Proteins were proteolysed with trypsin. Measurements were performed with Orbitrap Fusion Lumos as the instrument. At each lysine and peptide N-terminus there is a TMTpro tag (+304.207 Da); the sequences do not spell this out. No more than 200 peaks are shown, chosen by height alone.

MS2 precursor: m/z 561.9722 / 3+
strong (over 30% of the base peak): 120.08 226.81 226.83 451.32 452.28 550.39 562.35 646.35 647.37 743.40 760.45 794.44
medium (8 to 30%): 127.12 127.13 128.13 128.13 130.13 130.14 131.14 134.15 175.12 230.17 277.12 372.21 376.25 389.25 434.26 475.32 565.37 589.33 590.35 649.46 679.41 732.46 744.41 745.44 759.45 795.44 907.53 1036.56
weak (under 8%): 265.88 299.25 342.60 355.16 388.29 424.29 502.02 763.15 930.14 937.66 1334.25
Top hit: FLNDFPGAETIR
Match confidence: 99%
Modifications: only the fixed ones; Elemental formula: C71[13C]7H119N17[15N]2O22; Theoretical neutral mass: 1682.8953 Da; Error: -0.3 ppm; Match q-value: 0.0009; Residues the ladder does not order: A8-E9, T10-I11
Matched peaks: 175.12: y1, 389.25: y3, 589.33: y5, 646.35: y6, 743.40: y7, 372.21: y7^2, 452.28: b1, 565.37: b2, 679.41: b3, 794.44: b4, 424.29: a1, 355.16: int(PGAE), 120.08: immonium F, 127.12: tag reporter, 127.13: tag reporter, 128.13: tag reporter, 128.13: tag reporter, 130.13: tag reporter, 130.14: tag reporter, 131.14: tag reporter, 134.15: tag reporter, 744.41: y7 M+1, 795.44: b4 M+1